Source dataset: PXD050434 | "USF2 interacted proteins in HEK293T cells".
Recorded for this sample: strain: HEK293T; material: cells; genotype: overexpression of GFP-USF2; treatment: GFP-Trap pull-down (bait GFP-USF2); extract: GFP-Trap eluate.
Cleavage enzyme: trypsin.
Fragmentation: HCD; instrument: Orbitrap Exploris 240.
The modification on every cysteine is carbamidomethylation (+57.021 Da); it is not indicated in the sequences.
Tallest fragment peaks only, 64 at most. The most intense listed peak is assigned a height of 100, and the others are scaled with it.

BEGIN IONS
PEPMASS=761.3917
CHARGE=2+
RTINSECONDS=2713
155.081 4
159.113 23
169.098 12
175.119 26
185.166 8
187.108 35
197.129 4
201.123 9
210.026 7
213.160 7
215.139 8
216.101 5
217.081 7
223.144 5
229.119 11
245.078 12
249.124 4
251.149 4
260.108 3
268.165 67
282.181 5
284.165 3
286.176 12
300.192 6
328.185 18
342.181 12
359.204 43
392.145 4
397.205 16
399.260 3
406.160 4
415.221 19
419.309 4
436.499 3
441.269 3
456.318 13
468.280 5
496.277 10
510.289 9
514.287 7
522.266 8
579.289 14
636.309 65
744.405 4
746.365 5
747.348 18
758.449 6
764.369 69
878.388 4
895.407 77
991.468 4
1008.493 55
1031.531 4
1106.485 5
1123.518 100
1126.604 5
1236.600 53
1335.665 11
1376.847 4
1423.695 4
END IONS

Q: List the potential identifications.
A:
1. VSVLDLMQGGYPSR: secure

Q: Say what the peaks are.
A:
* 175.119 = y1
* 359.204 = y3
* 522.266 = y4
* 579.289 = y5
* 636.309 = y6
* 764.369 = y7
* 895.407 = y8
* 1008.493 = y9
* 1123.518 = y10
* 1236.600 = y11
* 1335.665 = y12
* 187.108 = b2
* 286.176 = b3
* 399.260 = b4
* 514.287 = b5
* 342.181 = y3-17
* 747.348 = y7-17
* 878.388 = y8-17
* 991.468 = y9-17
* 1106.485 = y10-17
* 169.098 = b2-18
* 268.165 = b3-18
* 496.277 = b5-18
* 159.113 = a2
* 185.166 = internal VL-28
* 201.123 = internal LD-28
* 213.160 = internal VL
* 229.119 = internal LD
* 260.108 = internal MQ
* 282.181 = internal SVL-18
* 300.192 = internal SVL
* 328.185 = internal VLD
* 415.221 = internal SVLD
* 441.269 = internal VLDL

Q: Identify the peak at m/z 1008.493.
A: The ion observed at m/z 1008.493 is y9. It represents the last 9 residues (LMQGGYPSR), charge 1+.

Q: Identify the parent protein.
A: Unconventional myosin-VI (MYO6, Q9UM54), residues 695 to 708.

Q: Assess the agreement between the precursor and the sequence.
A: Theoretical m/z 761.3901; mass error +2.1 ppm.

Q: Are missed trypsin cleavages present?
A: Zero missed sites.